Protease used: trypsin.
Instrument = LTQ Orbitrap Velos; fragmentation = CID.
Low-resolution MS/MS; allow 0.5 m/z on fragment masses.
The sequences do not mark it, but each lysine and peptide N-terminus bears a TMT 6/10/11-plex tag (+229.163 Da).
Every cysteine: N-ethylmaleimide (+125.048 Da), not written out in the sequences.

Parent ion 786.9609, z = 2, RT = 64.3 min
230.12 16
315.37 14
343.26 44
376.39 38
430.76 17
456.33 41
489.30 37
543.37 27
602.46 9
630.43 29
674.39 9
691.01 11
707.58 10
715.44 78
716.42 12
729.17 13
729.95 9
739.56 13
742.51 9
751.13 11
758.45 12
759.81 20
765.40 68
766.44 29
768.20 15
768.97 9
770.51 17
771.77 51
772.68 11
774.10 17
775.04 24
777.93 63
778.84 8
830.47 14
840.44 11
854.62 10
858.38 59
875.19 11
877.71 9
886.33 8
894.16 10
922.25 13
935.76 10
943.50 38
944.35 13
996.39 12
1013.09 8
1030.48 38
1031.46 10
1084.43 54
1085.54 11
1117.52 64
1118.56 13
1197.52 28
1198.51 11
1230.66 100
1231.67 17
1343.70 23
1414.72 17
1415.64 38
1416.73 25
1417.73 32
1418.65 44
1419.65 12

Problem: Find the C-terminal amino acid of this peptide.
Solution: Lysine (K)

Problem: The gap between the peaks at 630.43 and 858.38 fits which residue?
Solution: A residue mass of 228.06, that of cysteine (C) with N-ethylmaleimide, matches the observed gap of 227.95.

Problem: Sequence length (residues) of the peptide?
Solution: It has 9 residues.

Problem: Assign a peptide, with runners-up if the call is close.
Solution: ILSSCPEIK, 0.99

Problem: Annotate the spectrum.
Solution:
315.37 → a_1
343.26 → b_1
376.39 → y_1
456.33 → b_2
489.30 → y_2
543.37 → b_3
630.43 → b_4
715.44 → y_4
716.42 → y_4 isotope
777.93 → p-H2O^2
830.47 → a_5
840.44 → b_5-H2O
858.38 → b_5
943.50 → y_5
944.35 → y_5 isotope
1030.48 → y_6
1031.46 → y_6 isotope
1084.43 → b_7
1085.54 → b_7 isotope
1117.52 → y_7
1118.56 → y_7 isotope
1197.52 → b_8
1198.51 → b_8 isotope
1230.66 → y_8
1231.67 → y_8 isotope